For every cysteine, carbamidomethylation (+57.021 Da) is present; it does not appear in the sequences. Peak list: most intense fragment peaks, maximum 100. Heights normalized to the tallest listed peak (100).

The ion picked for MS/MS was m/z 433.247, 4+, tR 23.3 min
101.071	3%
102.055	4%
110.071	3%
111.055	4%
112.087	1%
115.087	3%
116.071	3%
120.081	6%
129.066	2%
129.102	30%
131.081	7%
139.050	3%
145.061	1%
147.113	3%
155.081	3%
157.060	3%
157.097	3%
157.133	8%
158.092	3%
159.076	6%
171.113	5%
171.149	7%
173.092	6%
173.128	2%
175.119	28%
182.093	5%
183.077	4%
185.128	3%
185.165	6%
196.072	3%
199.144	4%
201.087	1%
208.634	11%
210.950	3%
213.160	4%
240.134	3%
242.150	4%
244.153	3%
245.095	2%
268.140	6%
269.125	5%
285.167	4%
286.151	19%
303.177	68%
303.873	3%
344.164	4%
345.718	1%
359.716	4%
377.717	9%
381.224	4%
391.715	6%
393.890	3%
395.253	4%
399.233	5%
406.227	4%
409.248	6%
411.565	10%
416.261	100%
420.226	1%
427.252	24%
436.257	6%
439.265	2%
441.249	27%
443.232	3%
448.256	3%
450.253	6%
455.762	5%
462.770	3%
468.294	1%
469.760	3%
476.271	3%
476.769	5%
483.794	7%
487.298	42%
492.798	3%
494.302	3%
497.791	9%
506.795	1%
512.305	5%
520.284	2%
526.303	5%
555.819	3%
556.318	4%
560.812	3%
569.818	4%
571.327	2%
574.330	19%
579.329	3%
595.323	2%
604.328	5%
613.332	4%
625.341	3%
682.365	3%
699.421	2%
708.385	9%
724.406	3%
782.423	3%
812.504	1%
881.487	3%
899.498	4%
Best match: EAKKPM(+15.99)VVLGSSALQR
Conf.: 0.99
Elemental formula: C74H132N22O23S
Cleavages seen: 8 of 15
Protein match: NADH-ubiquinone oxidoreductase 75 kDa subunit, mitochondrial (NDUFS1, P28331)
Position in protein: 468-483
Taxon: Homo sapiens
Precursor neutral mass: 1728.959 Da
Order taken from the database: E1-A2, K3-V8, G10-S11
Assignments: y1 at 175.12; y2 at 303.18; y3 at 416.26; y3²⁺ at 208.63; y4 at 487.30; y4²⁺ at 244.15; y5 at 574.33; b2 at 201.09; b8 at 899.50; b8²⁺ at 450.25; b9²⁺ at 506.80; y1-NH3 at 158.09; y2-H2O at 285.17; y2-NH3 at 286.15; y3-NH3 at 399.23; y5-H2O at 556.32; b2-H2O at 183.08; b4-H2O at 439.27; b7-H2O at 782.42; b7-H2O²⁺ at 391.72; b8-H2O at 881.49; b8-H2O²⁺ at 441.25; b9-H2O²⁺ at 497.79; b10-H2O²⁺ at 526.30; b11-H2O²⁺ at 569.82; b12-H2O²⁺ at 613.33; a1 at 102.06; a2 at 173.09; int SA-CO at 131.08; int GS at 145.06; int AL-CO at 157.13; int SA at 159.08; int LG at 171.11; int VV-CO at 171.15; int AL at 185.13; int VL-CO at 185.17; int VV at 199.14; int VL at 213.16; int LQ at 242.15; int PM(+15.99) at 245.10; int PM(+15.99)V at 344.16; int PM(+15.99)VV at 443.23; imm. Q at 101.07; imm. R-NH3 at 112.09

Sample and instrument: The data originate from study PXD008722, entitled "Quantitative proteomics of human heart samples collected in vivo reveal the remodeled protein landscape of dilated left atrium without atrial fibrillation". Sample source (organism): Homo sapiens. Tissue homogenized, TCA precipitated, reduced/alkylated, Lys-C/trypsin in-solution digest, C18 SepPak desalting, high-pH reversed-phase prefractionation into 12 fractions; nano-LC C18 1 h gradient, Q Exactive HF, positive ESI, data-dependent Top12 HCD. Conditions of this sample: material: right atrium biopsy; clinical group: mitral valve regurgitation; fraction: 5. The sample was digested using trypsin. Frag. method: HCD.